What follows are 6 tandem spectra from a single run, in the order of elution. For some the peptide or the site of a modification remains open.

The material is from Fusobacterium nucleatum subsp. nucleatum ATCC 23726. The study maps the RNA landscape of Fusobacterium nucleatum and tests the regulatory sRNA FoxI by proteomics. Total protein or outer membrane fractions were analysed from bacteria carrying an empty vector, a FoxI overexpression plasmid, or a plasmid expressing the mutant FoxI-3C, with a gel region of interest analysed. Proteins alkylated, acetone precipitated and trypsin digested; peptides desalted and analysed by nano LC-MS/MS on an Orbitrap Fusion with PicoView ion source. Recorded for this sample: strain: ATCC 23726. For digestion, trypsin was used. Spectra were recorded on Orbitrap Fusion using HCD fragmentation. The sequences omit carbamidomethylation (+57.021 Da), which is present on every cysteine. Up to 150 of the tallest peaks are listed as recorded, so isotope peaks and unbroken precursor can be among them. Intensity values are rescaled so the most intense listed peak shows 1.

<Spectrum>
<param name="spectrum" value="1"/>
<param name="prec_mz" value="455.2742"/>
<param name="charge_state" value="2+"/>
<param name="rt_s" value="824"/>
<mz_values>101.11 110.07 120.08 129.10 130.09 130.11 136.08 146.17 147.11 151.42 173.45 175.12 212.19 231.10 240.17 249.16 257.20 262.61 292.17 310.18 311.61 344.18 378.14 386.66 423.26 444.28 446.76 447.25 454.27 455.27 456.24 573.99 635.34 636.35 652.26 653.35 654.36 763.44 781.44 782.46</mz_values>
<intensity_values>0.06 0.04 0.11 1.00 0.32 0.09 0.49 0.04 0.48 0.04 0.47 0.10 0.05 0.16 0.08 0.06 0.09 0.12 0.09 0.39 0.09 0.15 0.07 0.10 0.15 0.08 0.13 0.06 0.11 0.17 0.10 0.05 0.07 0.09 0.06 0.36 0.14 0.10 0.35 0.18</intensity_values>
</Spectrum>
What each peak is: 147.11 y1, 310.18 y2, 423.26 y3, 653.35 y5, 781.44 y6, 257.20 b2, 763.44 b6, 129.10 y1-H2O, 130.09 y1-NH3, 292.17 y2-H2O, 635.34 y5-H2O, 240.17 b2-NH3, 101.11 a1, 446.76 parent-NH3(2+), 231.10 int(TE), 344.18 int(TEI), 136.08 Y immonium, 130.11 y1-H2O 13C, 654.36 y5 13C
Potential peptides:
- KKTEIYK | secure

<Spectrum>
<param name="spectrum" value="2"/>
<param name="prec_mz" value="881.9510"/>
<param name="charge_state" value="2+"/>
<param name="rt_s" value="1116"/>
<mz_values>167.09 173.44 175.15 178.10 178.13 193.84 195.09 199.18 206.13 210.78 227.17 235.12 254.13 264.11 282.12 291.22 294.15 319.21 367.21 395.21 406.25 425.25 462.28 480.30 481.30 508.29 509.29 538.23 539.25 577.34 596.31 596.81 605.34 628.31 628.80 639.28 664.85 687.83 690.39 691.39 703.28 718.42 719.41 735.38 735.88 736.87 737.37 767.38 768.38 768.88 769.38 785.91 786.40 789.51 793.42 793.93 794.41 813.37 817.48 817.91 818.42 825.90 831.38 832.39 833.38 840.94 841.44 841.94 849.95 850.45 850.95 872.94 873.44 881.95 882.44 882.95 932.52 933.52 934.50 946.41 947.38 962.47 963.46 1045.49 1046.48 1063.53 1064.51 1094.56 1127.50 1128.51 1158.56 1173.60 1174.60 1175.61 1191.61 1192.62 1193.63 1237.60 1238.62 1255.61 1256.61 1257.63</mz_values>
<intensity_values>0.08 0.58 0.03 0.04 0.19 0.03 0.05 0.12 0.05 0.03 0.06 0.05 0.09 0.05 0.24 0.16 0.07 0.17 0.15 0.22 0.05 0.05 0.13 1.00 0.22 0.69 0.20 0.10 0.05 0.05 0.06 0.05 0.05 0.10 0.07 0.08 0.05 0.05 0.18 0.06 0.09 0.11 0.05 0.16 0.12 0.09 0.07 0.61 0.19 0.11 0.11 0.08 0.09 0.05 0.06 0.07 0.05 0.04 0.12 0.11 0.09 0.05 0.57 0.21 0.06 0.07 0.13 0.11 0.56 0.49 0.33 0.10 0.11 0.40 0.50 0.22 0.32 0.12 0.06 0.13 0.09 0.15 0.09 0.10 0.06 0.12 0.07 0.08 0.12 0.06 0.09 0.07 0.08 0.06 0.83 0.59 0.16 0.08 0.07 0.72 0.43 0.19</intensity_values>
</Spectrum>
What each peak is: 294.15 y2, 831.38 y6, 946.41 y7, 1045.49 y8, 1158.56 y9, 1255.61 y10, 628.31 y10(2+), 768.88 y13(2+), 227.17 b2, 508.29 b5, 605.34 b6, 718.42 b7, 817.48 b8, 932.52 b9, 735.38 b13(2+), 767.38 y6-CH4SO, 813.37 y6-H2O, 1094.56 y9-CH4SO, 1191.61 y10-CH4SO, 1237.60 y10-H2O, 596.31 y10-CH4SO(2+), 687.83 y11-H2O(2+), 736.87 y13-CH4SO(2+), 199.18 a2, 480.30 a5, 849.95 parent-CH4SO(2+), 872.94 parent-H2O(2+), 881.95 parent(2+), 264.11 int(SGH-H2O), 282.12 int(SGH), 395.21 int(LSGH), 481.30 a5 13C, 509.29 b5 13C, 596.81 y10-CH4SO(2+) 13C, 628.80 y10(2+) 13C, 735.88 b13(2+) 13C, 737.37 y13-CH4SO(2+) 13C, 768.38 y6-CH4SO 13C, 769.38 y13(2+) 13C, 832.39 y6 13C, 850.45 parent-CH4SO(2+) 13C, 850.95 parent-CH4SO(2+) 13C2, 873.44 parent-H2O(2+) 13C, 933.52 b9 13C, 1192.62 y10-CH4SO 13C, 1193.63 y10-CH4SO 13C2, 1256.61 y10 13C
Potential peptides:
- ILSGHPLVDHREDM(ox)K | secure

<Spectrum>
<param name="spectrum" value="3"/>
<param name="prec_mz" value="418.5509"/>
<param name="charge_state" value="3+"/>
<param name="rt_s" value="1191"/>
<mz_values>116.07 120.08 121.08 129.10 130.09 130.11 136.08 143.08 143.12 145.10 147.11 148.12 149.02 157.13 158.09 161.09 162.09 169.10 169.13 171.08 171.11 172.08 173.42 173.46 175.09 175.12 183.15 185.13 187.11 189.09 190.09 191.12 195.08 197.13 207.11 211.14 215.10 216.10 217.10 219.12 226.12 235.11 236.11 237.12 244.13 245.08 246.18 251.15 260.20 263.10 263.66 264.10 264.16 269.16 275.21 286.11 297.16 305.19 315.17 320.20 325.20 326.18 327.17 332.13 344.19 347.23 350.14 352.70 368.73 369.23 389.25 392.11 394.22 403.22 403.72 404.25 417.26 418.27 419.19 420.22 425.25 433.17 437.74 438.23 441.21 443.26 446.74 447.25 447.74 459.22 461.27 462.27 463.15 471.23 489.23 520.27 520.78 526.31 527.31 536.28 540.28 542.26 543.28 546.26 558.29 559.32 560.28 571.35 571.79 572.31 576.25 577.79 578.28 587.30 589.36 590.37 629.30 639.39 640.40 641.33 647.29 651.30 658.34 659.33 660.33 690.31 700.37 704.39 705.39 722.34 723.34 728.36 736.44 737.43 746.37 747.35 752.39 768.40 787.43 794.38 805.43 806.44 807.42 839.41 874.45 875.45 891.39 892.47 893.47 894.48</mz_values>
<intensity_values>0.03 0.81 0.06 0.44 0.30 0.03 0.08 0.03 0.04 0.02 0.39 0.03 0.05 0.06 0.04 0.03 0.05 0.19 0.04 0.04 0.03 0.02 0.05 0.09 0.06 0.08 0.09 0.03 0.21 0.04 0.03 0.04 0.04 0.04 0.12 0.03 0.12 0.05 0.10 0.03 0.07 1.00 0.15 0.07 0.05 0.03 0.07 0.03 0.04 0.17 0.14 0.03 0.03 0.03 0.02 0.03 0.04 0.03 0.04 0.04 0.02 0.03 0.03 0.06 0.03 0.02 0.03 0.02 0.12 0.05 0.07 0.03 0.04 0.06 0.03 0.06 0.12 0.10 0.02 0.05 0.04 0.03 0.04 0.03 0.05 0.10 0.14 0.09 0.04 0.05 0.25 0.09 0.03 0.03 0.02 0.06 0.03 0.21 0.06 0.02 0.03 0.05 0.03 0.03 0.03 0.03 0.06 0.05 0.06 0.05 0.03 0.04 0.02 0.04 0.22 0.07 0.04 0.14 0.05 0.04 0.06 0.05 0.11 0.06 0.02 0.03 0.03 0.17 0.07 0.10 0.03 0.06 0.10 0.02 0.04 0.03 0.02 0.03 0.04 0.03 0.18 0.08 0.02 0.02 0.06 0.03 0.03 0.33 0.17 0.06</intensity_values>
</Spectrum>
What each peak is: 147.11 y1, 246.18 y2, 347.23 y3, 404.25 y4, 461.27 y5, 589.36 y6, 704.39 y7, 352.70 y7(2+), 805.43 y8, 403.22 y8(2+), 892.47 y9, 446.74 y9(2+), 520.27 y10(2+), 577.79 y11(2+), 215.10 b2, 129.10 y1-H2O, 130.09 y1-NH3, 443.26 y5-H2O, 571.35 y6-H2O, 344.19 y7-NH3(2+), 787.43 y8-H2O, 394.22 y8-H2O(2+), 874.45 y9-H2O, 875.45 y9-NH3, 437.74 y9-H2O(2+), 187.11 a2, 216.10 int(GGT), 315.17 int(GGTV), 332.13 int(DFS-H2O), 350.14 int(DFS), 120.08 F immonium, 121.08 F immonium 13C, 130.11 y1-H2O 13C, 148.12 y1 13C, 403.72 y8(2+) 13C, 447.25 y9(2+) 13C, 447.74 y9(2+) 13C2, 520.78 y10(2+) 13C, 590.37 y6 13C, 705.39 y7 13C, 806.44 y8 13C, 893.47 y9 13C
Potential peptides:
- VDFSTDKGGTVK | secure

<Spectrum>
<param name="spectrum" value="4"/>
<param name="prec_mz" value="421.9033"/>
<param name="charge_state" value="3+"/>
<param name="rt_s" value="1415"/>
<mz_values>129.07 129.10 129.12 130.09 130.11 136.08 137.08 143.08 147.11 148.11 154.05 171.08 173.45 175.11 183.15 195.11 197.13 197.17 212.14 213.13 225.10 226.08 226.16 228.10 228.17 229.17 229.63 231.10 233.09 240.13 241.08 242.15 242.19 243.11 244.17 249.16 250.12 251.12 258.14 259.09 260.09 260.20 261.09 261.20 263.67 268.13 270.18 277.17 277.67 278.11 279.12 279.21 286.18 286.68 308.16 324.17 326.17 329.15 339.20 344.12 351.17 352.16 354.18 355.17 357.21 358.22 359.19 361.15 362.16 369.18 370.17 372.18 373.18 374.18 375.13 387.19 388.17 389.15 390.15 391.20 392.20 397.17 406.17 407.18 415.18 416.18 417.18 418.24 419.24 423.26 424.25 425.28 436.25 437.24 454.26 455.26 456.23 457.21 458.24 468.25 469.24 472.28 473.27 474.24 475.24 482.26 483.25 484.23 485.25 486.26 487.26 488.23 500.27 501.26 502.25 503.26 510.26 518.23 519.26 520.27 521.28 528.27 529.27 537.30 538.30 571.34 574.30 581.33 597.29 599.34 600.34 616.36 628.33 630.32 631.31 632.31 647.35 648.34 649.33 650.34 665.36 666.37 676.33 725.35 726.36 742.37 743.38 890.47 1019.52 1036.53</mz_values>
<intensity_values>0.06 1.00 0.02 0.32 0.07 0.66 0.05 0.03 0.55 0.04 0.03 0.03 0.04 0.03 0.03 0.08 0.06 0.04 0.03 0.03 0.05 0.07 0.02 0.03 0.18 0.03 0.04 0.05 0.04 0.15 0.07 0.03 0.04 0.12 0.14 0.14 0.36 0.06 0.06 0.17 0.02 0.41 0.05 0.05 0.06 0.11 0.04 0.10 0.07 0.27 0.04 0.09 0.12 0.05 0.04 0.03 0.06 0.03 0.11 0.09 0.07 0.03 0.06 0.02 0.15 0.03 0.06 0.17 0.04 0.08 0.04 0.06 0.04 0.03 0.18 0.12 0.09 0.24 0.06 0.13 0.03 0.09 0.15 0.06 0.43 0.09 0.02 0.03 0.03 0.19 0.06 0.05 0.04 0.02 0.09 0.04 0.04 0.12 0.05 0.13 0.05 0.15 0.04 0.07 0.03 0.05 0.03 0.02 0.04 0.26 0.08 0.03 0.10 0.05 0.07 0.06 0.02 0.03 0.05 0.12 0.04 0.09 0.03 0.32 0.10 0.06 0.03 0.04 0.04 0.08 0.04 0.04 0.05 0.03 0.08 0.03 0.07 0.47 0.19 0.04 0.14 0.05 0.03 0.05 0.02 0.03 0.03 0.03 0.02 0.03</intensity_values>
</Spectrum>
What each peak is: 147.11 y1, 260.20 y2, 537.30 y4, 665.36 y5, 1036.53 y8, 228.17 b2, 357.21 b3, 486.26 b4, 599.34 b5, 129.10 y1-H2O, 130.09 y1-NH3, 242.19 y2-H2O, 520.27 y4-NH3, 648.34 y5-NH3, 890.47 y7-NH3, 510.26 y8-NH3(2+), 574.30 y9-NH3(2+), 339.20 b3-H2O, 468.25 b4-H2O, 581.33 b5-H2O, 571.34 a5, 369.18 int(KEE-H2O), 372.18 int(EEI), 387.19 int(KEE), 391.20 int(NYI), 406.17 int(QNY), 500.27 int(KEEI), 519.26 int(IQNY), 136.08 Y immonium, 130.11 y1-H2O 13C, 137.08 Y immonium 13C, 148.11 y1 13C, 229.17 b2 13C, 261.20 y2 13C, 358.22 b3 13C, 392.20 int(NYI) 13C, 407.18 int(QNY) 13C, 487.26 b4 13C, 521.28 y4-NH3 13C, 538.30 y4 13C, 600.34 b5 13C, 649.33 y5-NH3 13C, 650.34 y5-NH3 13C2, 666.37 y5 13C
Potential peptides:
- VKEEIQNYIK | secure

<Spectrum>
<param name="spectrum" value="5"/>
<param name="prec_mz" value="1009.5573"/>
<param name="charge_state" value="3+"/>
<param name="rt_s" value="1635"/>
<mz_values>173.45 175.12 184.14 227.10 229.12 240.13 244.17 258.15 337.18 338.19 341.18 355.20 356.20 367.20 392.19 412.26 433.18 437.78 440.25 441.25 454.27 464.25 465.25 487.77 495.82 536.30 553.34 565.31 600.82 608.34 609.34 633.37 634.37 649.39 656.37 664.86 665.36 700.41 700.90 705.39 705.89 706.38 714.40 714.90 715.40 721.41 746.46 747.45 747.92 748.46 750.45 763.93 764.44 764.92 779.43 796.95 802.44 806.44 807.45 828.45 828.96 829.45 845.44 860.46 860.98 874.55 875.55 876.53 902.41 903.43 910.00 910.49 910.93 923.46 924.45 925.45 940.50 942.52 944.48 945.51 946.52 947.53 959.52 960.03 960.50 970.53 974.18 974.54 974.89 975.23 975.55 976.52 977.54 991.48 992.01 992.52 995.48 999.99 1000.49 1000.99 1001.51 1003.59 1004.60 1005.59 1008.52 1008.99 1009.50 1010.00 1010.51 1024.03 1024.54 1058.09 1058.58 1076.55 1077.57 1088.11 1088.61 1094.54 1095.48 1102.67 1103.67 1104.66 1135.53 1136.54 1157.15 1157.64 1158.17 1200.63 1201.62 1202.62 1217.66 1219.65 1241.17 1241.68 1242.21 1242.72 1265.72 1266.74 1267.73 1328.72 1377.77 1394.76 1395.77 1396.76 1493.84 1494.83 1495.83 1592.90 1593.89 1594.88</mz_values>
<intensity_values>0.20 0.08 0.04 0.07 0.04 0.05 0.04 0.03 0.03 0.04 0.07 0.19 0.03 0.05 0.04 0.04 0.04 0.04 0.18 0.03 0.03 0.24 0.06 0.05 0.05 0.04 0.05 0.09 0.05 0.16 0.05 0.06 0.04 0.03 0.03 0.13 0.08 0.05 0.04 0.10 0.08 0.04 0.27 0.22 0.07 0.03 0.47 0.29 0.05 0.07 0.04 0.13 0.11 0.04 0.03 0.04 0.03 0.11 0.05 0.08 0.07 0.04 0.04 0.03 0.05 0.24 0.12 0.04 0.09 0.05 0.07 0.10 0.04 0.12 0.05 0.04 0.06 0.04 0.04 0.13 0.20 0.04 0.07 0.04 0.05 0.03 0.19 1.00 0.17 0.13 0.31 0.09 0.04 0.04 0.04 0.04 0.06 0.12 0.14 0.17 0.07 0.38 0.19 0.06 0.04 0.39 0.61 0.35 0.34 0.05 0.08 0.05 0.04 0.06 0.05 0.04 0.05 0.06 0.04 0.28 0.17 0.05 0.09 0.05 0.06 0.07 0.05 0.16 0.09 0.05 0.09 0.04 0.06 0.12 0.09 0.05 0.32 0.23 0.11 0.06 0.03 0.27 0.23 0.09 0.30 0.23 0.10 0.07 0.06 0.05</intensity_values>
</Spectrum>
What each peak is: no assignments
Potential peptides: no confident match

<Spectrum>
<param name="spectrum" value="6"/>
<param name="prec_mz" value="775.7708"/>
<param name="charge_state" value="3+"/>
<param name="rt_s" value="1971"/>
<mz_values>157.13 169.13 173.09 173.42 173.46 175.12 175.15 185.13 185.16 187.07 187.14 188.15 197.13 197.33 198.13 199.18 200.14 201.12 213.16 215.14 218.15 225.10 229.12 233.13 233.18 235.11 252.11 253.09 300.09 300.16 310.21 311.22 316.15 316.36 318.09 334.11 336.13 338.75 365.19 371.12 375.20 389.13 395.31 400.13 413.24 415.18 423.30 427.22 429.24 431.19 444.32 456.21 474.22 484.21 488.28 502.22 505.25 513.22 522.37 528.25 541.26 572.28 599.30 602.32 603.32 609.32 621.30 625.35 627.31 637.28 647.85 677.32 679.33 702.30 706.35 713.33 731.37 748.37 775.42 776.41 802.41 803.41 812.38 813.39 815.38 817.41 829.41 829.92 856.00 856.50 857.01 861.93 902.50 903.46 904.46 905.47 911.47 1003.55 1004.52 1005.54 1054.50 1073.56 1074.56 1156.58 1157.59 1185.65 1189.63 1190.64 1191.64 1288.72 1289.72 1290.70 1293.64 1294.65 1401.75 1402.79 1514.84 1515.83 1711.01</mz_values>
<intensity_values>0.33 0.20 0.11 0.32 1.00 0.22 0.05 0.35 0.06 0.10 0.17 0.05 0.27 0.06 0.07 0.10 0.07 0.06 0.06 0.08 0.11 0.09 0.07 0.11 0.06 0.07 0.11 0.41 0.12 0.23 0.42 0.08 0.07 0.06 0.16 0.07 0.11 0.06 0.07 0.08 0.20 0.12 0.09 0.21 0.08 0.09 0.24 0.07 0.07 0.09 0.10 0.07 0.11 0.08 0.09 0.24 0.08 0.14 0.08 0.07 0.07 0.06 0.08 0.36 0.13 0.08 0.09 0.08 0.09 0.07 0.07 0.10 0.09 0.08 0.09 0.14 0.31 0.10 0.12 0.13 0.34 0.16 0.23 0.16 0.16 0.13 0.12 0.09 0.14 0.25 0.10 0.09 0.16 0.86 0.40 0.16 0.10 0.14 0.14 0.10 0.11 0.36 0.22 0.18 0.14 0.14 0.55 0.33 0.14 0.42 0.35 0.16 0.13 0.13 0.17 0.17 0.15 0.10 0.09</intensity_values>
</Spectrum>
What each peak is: 218.15 y2, 444.32 y4, 1189.63 y12, 1288.72 y13, 1711.01 y17, 856.00 y17(2+), 185.13 b2, 300.16 b3, 502.22 b5, 200.14 y2-H2O, 201.12 y2-NH3, 484.21 b5-H2O, 157.13 a2, 856.50 y17(2+) 13C, 1190.64 y12 13C, 1191.64 y12 13C2, 1289.72 y13 13C
Potential peptides:
- IADSDLPVLIVGETGTGKDIIAK | favoured
Likely also present: DHM(ox)ILDALTDAYHNIHM(ox)GITAENIAER, charge 4, m/z 774.87; its peaks: 175.12 y1, 253.09 b2, 375.20 y3, 400.13 b3, 488.28 y4, 602.32 y5, 731.37 y6, 802.41 y7, 903.46 y8, 1073.56 y10